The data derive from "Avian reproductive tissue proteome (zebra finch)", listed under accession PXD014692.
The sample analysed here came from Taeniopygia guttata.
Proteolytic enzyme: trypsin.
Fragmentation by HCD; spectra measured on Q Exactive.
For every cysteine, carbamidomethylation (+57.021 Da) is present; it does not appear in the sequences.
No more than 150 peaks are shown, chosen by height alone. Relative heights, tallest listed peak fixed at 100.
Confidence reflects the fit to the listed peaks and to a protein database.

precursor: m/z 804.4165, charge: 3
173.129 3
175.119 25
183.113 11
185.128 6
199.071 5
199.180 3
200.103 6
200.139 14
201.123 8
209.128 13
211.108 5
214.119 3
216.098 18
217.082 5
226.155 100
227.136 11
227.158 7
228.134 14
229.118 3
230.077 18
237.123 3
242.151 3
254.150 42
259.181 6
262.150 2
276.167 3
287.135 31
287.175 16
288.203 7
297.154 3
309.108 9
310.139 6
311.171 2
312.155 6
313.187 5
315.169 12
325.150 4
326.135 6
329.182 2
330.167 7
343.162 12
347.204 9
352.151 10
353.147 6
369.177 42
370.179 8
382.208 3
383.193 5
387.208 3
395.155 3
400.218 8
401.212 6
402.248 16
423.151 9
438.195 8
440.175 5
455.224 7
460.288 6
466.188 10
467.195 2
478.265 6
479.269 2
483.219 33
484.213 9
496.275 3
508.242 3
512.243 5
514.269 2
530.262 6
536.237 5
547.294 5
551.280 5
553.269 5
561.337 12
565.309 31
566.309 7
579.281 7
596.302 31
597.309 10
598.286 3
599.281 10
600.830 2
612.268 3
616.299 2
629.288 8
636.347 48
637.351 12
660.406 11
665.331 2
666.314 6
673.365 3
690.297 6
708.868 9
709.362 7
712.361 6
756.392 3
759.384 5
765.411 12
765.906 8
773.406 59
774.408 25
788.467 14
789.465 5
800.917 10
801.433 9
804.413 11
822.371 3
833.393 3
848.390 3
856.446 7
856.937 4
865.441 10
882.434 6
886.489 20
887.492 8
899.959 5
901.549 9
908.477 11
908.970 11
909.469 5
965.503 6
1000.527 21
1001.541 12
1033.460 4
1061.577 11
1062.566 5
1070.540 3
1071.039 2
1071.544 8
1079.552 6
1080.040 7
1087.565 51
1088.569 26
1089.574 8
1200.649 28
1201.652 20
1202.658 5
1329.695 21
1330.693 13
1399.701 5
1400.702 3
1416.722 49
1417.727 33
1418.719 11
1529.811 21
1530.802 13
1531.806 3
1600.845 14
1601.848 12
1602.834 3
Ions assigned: internal LS-CO at 173.129 | y1 at 175.119 | internal LS-H2O at 183.113 | internal AL at 185.128 | internal SE-H2O at 199.071 | internal QA at 200.103 | internal NL-CO at 200.139 | internal LS at 201.123 | internal SQ at 216.098 | internal SE at 217.082 | a2 at 226.155 | a2 isotope at 227.158 | internal NL at 228.134 | internal LD at 229.118 | internal DN at 230.077 | b2-NH3 at 237.123 | b2 at 254.150 | internal SQA at 287.135 | y2 at 288.203 | internal NLS-H2O at 297.154 | internal LSQ-H2O at 311.171 | internal LSE-H2O at 312.155 | internal QAL at 313.187 | internal NLS at 315.169 | internal LSQ at 329.182 | internal LSE at 330.167 | internal LDN at 343.162 | b3-NH3 at 352.151 | b3 at 369.177 | b3 isotope at 370.179 | y6^2 at 387.208 | internal LSQA at 400.218 | y3 at 402.248 | a4 at 455.224 | b4-NH3 at 466.188 | b4-NH3 isotope at 467.195 | b4 at 483.219 | y4 at 565.309 | y4 isotope at 566.309 | b5-NH3 at 579.281 | b5 at 596.302 | b5 isotope at 597.309 | y10^2 at 600.830 | y5 at 636.347 | y5 isotope at 637.351 | b6-H2O at 665.331 | b6-NH3 at 666.314 | y12^2 at 708.868 | y13^2 at 765.411 | y13^2 isotope at 765.906 | y6 at 773.406 | y6 isotope at 774.408 | y14^2 at 800.917 | parent^3 at 804.413 | y15-NH3^2 at 856.446 | b8 at 882.434 | y7 at 886.489 | y7 isotope at 887.492 | y16-NH3^2 at 899.959 | y16^2 at 908.477 | y8 at 1000.527 | y9-NH3 at 1070.540 | y19^2 at 1079.552 | y9 at 1087.565 | y9 isotope at 1088.569 | y9 2nd isotope at 1089.574 | y10 at 1200.649 | y10 isotope at 1201.652 | y10 2nd isotope at 1202.658 | y11 at 1329.695 | y11 isotope at 1330.693 | y12-NH3 at 1399.701 | y12-NH3 isotope at 1400.702 | y12 at 1416.722 | y12 isotope at 1417.727 | y12 2nd isotope at 1418.719 | y13 at 1529.811 | y13 isotope at 1530.802 | y13 2nd isotope at 1531.806 | y14 at 1600.845 | y14 isotope at 1601.848
Putative IDs:
1. [Delta:H(2)C(2)]-NLDNLSQALSELSNLHAYNLR | likely
Neutral mass: 2410.228 Da